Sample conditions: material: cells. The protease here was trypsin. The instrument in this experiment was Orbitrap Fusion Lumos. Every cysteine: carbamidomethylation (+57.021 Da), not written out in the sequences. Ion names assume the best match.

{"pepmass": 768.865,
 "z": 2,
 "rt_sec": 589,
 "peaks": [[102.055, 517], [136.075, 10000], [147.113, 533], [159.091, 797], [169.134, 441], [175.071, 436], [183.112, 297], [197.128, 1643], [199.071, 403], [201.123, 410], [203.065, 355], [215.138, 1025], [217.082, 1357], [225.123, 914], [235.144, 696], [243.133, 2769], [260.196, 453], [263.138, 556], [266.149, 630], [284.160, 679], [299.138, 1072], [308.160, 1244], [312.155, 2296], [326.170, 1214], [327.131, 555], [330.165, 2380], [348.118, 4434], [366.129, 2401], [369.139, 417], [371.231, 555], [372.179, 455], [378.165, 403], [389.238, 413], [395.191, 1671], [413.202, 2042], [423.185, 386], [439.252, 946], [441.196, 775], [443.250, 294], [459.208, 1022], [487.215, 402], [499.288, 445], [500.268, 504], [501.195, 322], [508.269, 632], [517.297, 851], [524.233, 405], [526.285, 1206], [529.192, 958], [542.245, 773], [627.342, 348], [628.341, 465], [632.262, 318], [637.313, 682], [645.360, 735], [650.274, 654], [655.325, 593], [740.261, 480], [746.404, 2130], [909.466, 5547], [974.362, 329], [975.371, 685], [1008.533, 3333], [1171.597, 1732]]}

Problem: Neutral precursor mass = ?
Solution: It is 1535.715 Da, since (m/z − 1.00728) × 2 gives that value.

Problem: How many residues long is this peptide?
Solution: Residues: 12.

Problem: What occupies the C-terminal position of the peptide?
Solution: K (lysine).

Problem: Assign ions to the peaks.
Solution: 102.055 imm. E, 136.075 imm. Y, 147.113 y1+, 175.071 a2+, 203.065 b2+, 215.138 int(EL-CO), 225.123 int(EL-H2O), 235.144 int(YV-CO), 243.133 int(EL), 260.196 y2+, 263.138 int(YV), 299.138 int(YY-CO), 327.131 int(YY), 348.118 b3-H2O+, 366.129 b3+, 371.231 y3-H2O+, 389.238 y3+, 487.215 int(TQQE), 499.288 y4-H2O+, 500.268 y4-NH3+, 501.195 a4+, 517.297 y4+, 529.192 b4+, 627.342 y5-H2O+, 645.360 y5+, 746.404 y6+, 909.466 y7+, 1008.533 y8+, 1171.597 y9+

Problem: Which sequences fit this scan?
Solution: DSYYVYTQQELK
Confidence: 99%

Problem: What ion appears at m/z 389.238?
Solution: The ion y3+ gives the peak at m/z 389.238; it corresponds to the last 3 residues (ELK), charge 1+.

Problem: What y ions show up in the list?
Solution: y1, y2, y3, y4, y5, y6, y7, y8 and y9.